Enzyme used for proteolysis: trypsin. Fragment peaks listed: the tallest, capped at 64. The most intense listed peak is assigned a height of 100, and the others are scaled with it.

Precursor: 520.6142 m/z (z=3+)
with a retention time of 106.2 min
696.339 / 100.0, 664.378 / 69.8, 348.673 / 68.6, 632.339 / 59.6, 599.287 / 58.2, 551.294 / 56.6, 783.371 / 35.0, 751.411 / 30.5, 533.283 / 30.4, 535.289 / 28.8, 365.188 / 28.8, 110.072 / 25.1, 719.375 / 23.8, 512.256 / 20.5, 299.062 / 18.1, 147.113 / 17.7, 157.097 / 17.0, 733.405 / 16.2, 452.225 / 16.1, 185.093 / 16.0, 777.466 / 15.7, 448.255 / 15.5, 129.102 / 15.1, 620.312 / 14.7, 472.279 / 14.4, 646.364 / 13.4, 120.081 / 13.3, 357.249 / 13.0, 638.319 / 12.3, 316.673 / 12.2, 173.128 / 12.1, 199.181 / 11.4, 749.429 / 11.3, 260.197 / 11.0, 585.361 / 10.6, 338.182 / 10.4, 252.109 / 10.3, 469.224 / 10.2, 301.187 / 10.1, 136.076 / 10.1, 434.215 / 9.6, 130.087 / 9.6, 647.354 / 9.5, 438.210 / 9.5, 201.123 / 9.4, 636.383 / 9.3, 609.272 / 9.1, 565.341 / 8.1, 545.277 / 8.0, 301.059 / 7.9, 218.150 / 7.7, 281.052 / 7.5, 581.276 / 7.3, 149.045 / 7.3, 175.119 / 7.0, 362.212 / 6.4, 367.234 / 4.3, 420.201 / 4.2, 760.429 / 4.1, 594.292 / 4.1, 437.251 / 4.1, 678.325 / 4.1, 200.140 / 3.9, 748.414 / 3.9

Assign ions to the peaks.
m/z 147.113: y1
m/z 218.150: y2
m/z 512.256: y4
m/z 599.287: y5
m/z 696.339: y6
m/z 348.673: y6++
m/z 783.371: y7
m/z 452.225: b4
m/z 551.294: b5
m/z 664.378: b6
m/z 777.466: b7
m/z 129.102: y1-H2O
m/z 130.087: y1-NH3
m/z 201.123: y2-NH3
m/z 301.187: y3-CH4SO
m/z 448.255: y4-CH4SO
m/z 535.289: y5-CH4SO
m/z 581.276: y5-H2O
m/z 632.339: y6-CH4SO
m/z 678.325: y6-H2O
m/z 316.673: y6-CH4SO++
m/z 719.375: y7-CH4SO
m/z 434.215: b4-H2O
m/z 533.283: b5-H2O
m/z 646.364: b6-H2O
m/z 647.354: b6-NH3
m/z 760.429: b7-NH3
m/z 200.140: a2
m/z 636.383: a6
m/z 157.097: SP-CO internal
m/z 185.093: SP internal
m/z 252.109: NH internal
m/z 437.251: HSVL internal
m/z 438.210: NHSV internal
m/z 110.072: imm. H
m/z 120.081: imm. F

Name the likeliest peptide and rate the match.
{"INHSVLLSPSFM(+15.99)AK": "high, 99%"}

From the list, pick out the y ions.
y1, y2, y4, y5, y6 and y7.

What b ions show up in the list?
b4, b5, b6 and b7.

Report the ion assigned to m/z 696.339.
Assignment for m/z 696.339: y6, i.e. the last 6 residues (PSFMAK), charge 1+.